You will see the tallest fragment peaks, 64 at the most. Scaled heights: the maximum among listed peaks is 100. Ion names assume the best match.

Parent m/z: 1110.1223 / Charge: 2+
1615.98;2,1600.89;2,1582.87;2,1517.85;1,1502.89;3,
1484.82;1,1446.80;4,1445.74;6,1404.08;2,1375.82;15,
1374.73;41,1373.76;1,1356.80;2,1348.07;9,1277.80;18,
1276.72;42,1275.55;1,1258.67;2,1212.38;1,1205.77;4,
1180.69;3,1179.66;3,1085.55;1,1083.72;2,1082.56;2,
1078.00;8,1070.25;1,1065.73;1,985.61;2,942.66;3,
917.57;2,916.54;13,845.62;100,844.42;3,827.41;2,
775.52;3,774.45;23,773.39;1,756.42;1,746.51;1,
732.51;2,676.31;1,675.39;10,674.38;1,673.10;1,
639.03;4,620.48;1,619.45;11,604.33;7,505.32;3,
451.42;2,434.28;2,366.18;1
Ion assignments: 619.45: y3 +PAK[TMTpro], 732.51: y4 +L, 916.54: y6 +PS, 1180.69: y8 +PS[Phospho], 1374.73: y10 +PP, 1445.74: y11 +A, 604.33: b3 +[TMTpro]-EAV, 675.39: b4 +A, 774.45: b5 +V, 845.62: b6 +A, 942.66: b7 +P, 1600.89: b13, 985.61: y7-H3PO4, 1082.56: y8-H3PO4, 1179.66: y9-H3PO4, 1276.72: y10-H3PO4, 639.03: y10-H3PO4^2, 1517.85: y13-H3PO4, 844.42: y15-H3PO4^2, 1205.77: b10-H3PO4, 1502.89: b13-H3PO4, 1582.87: b13-H2O, 620.48: y3+i, 676.31: b4+i, 775.52: b5+i, 917.57: y6+i, 1375.82: y10+i
Best candidate: [TMTpro]-EAVAVAPPPS[Phospho]PSLPAK[TMTpro] [confident, 99%]
PTMs: a TMTpro tag on the N-terminus, phosphorylation on S10 and a TMTpro tag on K16
Precursor mass error: +1.8 ppm
Backbone bonds with an ion: 9 of 15
From protein: Low-density lipoprotein receptor-related protein 2 (Lrp2, A2ARV4)
Precursor neutral mass: 2218.230 Da
Order not fixed by the main ion series: E1-V3, P9-S10, P11-S12, P14-K16

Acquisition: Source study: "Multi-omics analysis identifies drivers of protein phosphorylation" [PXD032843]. Organism(s): Mus musculus. Urea lysis, reduction/alkylation, Lys-C/trypsin digestion, TMT16plex (heart, kidney) or TMT11plex (liver) labelling with pooled reference channel, Fe-NTA phosphopeptide enrichment; nanoLC on Orbitrap Eclipse/Lumos, SPS-MS3, FAIMS. The sample: strain: Collaborative Cross strains (mixed in multiplex); material: kidney; treatment: fasted 6 hours; extract: Fe-NTA phosphopeptide enrichment; multiplexed samples: male and female mice of 58 Collaborative Cross strains plus pooled reference. The protease used was Lys-C. For these spectra the fragmentation method was CID. The fragment scans are low resolution (about ±0.5 m/z).